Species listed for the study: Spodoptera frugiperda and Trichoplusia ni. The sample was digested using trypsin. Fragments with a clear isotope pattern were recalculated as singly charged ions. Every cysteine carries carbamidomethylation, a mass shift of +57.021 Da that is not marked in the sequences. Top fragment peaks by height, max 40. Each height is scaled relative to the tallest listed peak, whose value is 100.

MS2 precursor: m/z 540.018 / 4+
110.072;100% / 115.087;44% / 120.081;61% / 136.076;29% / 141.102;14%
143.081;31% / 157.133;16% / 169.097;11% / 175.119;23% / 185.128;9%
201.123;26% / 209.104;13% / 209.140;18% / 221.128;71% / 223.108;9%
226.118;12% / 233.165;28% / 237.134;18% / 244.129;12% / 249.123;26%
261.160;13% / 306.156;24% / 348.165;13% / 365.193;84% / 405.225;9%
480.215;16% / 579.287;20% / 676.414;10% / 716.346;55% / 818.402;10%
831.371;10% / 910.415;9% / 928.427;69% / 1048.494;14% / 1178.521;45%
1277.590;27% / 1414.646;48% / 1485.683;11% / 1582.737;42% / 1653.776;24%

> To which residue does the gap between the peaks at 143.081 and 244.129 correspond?
Taking the difference yields 101.048, in agreement with threonine (T), residue mass 101.048.

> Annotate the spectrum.
175.119 [y1 +R] | 365.193 [y2 +W[Trp->Kynurenin]] | 480.215 [y3 +D] | 579.287 [y4 +V] | 716.346 [y5 +H] | 831.371 [y6 +D] | 928.427 [y7 +P] | 1178.521 [y9 +SY] | 1277.590 [y10 +V] | 1414.646 [y11 +H] | 1485.683 [y12 +A] | 1582.737 [y13 +P] | 1653.776 [y14 +A] | 143.081 [b2 +AA] | 244.129 [b3 +T] | 348.165 [y2-NH3] | 910.415 [y7-H2O] | 226.118 [b3-H2O] | 115.087 [a2] | 141.102 [internal AP-CO] | 157.133 [internal IA-CO] | 169.097 [internal AP] | 185.128 [internal IA] | 209.104 [internal AH] | 209.140 [internal HV-CO] | 221.128 [internal TF-CO] | 233.165 [internal FI-CO] | 237.134 [internal HV] | 249.123 [internal TF] | 261.160 [internal FI] | 306.156 [internal PAH] | 405.225 [internal PAHV] | 110.072 [imm(H)] | 120.081 [imm(F)] | 136.076 [imm(Y)]

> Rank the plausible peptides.
AATFIAPAHVSYPDHVDW[Trp->Kynurenin]R 0.90

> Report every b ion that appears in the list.
b2 and b3.

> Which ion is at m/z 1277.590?
The identity of the m/z 1277.590 peak is y10: the last 10 residues (VSYPDHVDWR), charge 1+.

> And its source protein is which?
Procathepsin L (LOC118276442, A0A2H1VVV9, Spodoptera frugiperda), residues 116 to 134 (other genes whose proteins hold it: 1).